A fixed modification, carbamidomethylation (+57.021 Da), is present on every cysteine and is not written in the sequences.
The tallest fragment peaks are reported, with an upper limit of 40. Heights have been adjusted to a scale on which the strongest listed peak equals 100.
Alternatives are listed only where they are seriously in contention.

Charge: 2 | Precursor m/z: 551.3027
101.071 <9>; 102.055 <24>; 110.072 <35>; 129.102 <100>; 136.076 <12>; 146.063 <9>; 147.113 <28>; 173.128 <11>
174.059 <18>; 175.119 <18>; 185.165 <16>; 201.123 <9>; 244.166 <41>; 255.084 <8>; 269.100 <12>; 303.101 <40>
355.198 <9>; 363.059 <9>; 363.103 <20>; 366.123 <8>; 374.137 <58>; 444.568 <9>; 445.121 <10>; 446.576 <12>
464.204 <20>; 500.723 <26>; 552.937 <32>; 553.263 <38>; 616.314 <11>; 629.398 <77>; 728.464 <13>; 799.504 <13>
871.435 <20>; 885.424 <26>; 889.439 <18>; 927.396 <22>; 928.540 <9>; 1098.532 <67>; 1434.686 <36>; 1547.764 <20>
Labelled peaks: 147.113 y1, 629.398 y5, 728.464 y6, 799.504 y7, 928.540 y8, 174.059 b1, 303.101 b2, 374.137 b3, 129.102 y1-H2O, 146.063 a1, 355.198 PEK internal, 102.055 Imm-E
Candidate: (+42.01)-MEAVPEKKK
Conf.: very high
Mods: acetylation on the N-terminus; Precursor mass error: +0.8 ppm; Intensity explained: 41%; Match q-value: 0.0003; Precursor neutral mass: 1100.591 Da

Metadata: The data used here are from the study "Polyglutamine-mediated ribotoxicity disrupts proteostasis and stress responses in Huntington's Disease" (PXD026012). The study covers Homo sapiens and Mus musculus. Experimental condition: method: HCD, Orbitrap MS/MS peak list (MaxQuant). Digested with trypsin. Peaks come from MaxQuant's processed lists, in which most multiply charged fragments are given as 1+.